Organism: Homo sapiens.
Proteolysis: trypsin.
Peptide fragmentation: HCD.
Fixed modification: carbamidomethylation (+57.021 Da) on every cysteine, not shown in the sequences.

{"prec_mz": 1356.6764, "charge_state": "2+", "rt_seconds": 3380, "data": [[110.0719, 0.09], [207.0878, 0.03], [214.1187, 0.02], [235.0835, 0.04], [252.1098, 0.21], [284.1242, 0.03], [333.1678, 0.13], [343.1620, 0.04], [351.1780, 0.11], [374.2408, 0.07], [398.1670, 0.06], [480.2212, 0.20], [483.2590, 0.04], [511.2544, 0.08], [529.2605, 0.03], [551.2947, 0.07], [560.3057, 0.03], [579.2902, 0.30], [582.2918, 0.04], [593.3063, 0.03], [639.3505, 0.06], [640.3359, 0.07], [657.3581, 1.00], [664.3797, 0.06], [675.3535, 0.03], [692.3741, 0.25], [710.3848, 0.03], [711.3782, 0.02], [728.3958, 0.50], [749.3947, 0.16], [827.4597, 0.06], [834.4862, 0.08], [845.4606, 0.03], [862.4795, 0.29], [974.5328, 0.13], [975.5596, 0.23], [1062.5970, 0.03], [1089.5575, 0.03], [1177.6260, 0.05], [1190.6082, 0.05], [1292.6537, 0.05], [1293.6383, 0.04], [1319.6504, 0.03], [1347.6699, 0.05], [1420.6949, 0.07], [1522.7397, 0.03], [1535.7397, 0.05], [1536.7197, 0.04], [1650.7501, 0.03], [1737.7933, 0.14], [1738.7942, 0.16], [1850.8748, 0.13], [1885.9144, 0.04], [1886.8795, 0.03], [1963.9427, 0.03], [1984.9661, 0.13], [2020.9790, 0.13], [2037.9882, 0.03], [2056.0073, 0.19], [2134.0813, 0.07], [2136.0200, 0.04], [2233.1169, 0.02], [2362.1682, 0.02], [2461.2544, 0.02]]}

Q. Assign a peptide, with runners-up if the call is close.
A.
#1 HNVEVLGILSDDTETDFVAPGENLK - very high, 99%

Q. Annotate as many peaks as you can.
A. 110.0719 -> immonium H, 214.1187 -> internal NV, 235.0835 -> b2-NH3, 252.1098 -> b2, 284.1242 -> internal PGE, 333.1678 -> b3-H2O, 343.1620 -> internal NVE, 351.1780 -> b3, 374.2408 -> y3, 398.1670 -> internal PGEN, 480.2212 -> b4, 511.2544 -> internal PGENL, 551.2947 -> a5, 560.3057 -> y5, 579.2902 -> b5, 639.3505 -> y6-H2O, 640.3359 -> y6-NH3, 657.3581 -> y6, 664.3797 -> a6, 675.3535 -> b6-NH3, 692.3741 -> b6, 710.3848 -> y7-H2O, 728.3958 -> y7, 749.3947 -> b7, 827.4597 -> y8, 834.4862 -> a8, 845.4606 -> b8-NH3, 862.4795 -> b8, 974.5328 -> y9, 975.5596 -> b9, 1062.5970 -> b10, 1089.5575 -> y10, 1177.6260 -> b11, 1190.6082 -> y11, 1292.6537 -> b12, 1319.6504 -> y12, 1347.6699 -> precursor-H2O++, 1420.6949 -> y13, 1522.7397 -> b14, 1535.7397 -> y14, 1650.7501 -> y15, 1737.7933 -> y16, 1738.7942 -> y16 isotope, 1850.8748 -> y17, 1963.9427 -> y18, 1984.9661 -> b18, 2020.9790 -> y19, 2037.9882 -> b19-H2O, 2056.0073 -> b19, 2134.0813 -> y20, 2136.0200 -> b20-NH3, 2233.1169 -> y21, 2362.1682 -> y22, 2461.2544 -> y23

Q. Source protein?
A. Eukaryotic peptide chain release factor GTP-binding subunit ERF3B (GSPT2, Q8IYD1), residues 468 to 492.

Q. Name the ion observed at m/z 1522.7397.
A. The ion b14 gives the peak at m/z 1522.7397; it corresponds to the first 14 residues (HNVEVLGILSDDTE), charge 1+.

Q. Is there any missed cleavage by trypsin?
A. Count: 0.

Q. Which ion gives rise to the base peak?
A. Assignment for m/z 657.3581: y6, i.e. the last 6 residues (PGENLK), charge 1+.